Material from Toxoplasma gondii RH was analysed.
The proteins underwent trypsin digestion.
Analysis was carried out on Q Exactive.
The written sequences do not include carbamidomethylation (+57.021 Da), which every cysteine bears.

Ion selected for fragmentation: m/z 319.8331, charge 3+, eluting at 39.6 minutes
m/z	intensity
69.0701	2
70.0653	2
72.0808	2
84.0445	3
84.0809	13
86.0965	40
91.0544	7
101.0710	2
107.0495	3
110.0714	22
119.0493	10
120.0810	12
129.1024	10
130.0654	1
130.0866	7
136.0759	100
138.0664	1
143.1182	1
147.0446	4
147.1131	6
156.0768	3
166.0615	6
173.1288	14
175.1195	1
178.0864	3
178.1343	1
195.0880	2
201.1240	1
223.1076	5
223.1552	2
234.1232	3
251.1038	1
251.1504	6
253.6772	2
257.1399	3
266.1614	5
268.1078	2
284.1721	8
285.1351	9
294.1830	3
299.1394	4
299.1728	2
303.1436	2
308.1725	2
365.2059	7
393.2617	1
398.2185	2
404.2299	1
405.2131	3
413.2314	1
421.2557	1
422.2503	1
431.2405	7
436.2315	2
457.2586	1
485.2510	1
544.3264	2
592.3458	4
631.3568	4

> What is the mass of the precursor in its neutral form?
Using (m/z − 1.00728) × 3, the mass is 956.477 Da.

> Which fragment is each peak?
147.11 y1 +K | 284.17 y2 +H | 431.24 y3 +F | 544.33 y4 +I | 631.36 y5 +S | 129.10 y1-H2O | 130.09 y1-NH3 | 266.16 y2-H2O | 413.23 y3-H2O | 299.14 a2 | 173.13 internal SI-CO | 201.12 internal SI | 223.11 internal YS-CO | 251.10 internal YS | 257.14 internal FH-CO | 285.14 internal FH | 398.22 internal IFH | 485.25 internal SIFH | 84.08 immonium K-NH3 | 86.10 immonium L/I | 110.07 immonium H | 120.08 immonium F | 136.08 immonium Y

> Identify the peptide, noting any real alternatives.
1. YYSIFHK, firm, 99%

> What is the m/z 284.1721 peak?
At m/z 284.1721 the ion is y2, which denotes the last 2 residues (HK), charge 1+.

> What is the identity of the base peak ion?
m/z 136.0759 is labelled immonium Y, which refers to the immonium ion of tyrosine.

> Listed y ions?
y1, y2, y3, y4 and y5.

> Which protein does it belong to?
NAD/NADP octopine/nopaline dehydrogenase, alpha-helical domain-containing protein (BN1205_083830, V4ZJ48), residues 228 to 234.